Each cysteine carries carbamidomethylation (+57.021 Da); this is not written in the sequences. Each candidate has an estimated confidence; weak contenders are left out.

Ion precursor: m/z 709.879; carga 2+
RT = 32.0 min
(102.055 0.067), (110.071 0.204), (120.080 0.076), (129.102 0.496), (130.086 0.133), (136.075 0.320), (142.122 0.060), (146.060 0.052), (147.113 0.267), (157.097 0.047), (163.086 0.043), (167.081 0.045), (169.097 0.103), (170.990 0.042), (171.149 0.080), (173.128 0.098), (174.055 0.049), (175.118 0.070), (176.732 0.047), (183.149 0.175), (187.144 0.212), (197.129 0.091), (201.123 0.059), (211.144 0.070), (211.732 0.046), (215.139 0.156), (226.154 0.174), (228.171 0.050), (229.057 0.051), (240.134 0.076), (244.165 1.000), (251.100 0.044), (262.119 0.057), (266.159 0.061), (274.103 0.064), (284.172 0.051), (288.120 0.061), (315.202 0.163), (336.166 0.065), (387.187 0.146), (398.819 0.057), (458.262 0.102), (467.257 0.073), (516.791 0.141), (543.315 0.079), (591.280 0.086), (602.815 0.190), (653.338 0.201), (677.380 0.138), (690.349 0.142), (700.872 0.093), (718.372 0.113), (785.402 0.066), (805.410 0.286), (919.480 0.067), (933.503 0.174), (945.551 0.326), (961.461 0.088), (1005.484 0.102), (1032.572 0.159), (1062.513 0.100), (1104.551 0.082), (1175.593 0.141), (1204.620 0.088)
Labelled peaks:
102.055  imm(E)
120.080  imm(F)
129.102  y1-H2O
130.086  y1-NH3
147.113  y1
169.097  internal AP
187.144  a2
197.129  b2-H2O
215.139  b2
226.154  y2-H2O
228.171  internal VK
244.165  y2
274.103  internal TGD
315.202  y3
387.187  b4
467.257  y8++
516.791  y9++
543.315  y5
602.815  y11++
653.338  y12++
700.872  prec-H2O++
805.410  y7
933.503  y8
1005.484  b9
1032.572  y9
1104.551  b10
1175.593  b11
1204.620  y11
Potential peptides: {"LTGDVKFDEVAPK": "99%"}
Theoretical neutral mass: 1417.7453 Da
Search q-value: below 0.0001
Organism: Prevotella intermedia
Observed mass: 1417.743 Da

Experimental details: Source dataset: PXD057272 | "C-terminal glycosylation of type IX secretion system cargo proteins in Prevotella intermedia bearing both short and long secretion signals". This sample is of Prevotella intermedia ATCC 25611 = DSM 20706 origin. Sample conditions: strain: ATCC 25611; medium: brain-heart infusion and tryptic soy broth with hemin, vitamin K and cysteine; time: 24 h growth. Digested with trypsin. The instrument in this experiment was Orbitrap Fusion Lumos.